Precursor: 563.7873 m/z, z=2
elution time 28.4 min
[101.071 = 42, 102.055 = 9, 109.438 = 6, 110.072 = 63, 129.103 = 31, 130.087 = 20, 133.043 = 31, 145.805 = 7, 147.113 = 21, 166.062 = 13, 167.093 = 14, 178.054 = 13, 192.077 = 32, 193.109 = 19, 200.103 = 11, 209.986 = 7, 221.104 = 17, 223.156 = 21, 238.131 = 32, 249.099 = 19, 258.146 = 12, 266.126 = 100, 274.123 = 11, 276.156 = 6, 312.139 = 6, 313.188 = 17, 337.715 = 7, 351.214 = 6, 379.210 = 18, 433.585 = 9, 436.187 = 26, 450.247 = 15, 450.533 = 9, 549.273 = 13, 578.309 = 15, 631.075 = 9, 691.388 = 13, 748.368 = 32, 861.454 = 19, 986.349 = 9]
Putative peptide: (cam)-AHIAQLC(cam)EK, probability 0.60 / AH(cam)IAQLC(cam)EK, probability 0.15 / another sequence or form, probability 0.25
Localization is not certain.
Measured neutral mass: 1125.560 Da
Fragment ions under the best match: 147.113 y1; 276.156 y2; 436.187 y3; 549.273 y4; 748.368 y6; 861.454 y7; 266.126 b2; 379.210 b3; 450.247 b4; 578.309 b5; 691.388 b6; 129.103 y1-H2O; 130.087 y1-NH3; 258.146 y2-H2O; 101.071 a1; 238.131 a2; 351.214 a3; 200.103 int. AQ; 274.123 int. LC(cam); 313.188 int. IAQ; 102.055 imm E; 110.072 imm H; 133.043 imm C(cam)

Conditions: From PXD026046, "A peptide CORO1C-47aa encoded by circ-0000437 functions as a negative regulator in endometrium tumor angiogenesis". The sample is from Homo sapiens. Conditions of this sample: strain: Ishikawa; material: cells; treatment: anti-HA immunoprecipitation. Peptides were produced with trypsin as the protease. Mass spectrometer: LTQ Orbitrap Elite. Fragmentation method: HCD.